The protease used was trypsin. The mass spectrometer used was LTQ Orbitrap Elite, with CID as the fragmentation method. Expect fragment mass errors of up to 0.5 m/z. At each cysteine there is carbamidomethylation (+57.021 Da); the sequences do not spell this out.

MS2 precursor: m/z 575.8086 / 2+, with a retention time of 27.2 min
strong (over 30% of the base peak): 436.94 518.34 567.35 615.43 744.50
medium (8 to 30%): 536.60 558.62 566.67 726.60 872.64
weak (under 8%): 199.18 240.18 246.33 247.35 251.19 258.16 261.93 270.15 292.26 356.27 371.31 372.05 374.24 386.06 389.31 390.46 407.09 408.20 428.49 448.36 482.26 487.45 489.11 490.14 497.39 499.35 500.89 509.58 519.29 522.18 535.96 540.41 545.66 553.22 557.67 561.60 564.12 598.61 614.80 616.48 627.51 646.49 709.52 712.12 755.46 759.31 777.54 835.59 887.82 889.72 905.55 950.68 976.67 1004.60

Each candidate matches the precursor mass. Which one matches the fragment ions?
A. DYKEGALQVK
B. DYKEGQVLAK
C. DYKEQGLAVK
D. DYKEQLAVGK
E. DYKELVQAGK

Answer: A

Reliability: 99%
Fragment assignments: 246.33 -> y2, 251.19 -> a2, 356.27 -> y3-H2O, 374.24 -> y3, 389.31 -> b3-H2O, 407.09 -> b3, 436.94 -> y8^2+, 487.45 -> y4, 518.34 -> b4-H2O or y9^2+, 536.60 -> b4, 558.62 -> y5, 566.67 -> precursor-H2O^2+, 615.43 -> y6, 616.48 -> y6 M+1, 726.60 -> y7-H2O, 744.50 -> y7, 777.54 -> b7, 872.64 -> y8, 905.55 -> b8, 1004.60 -> b9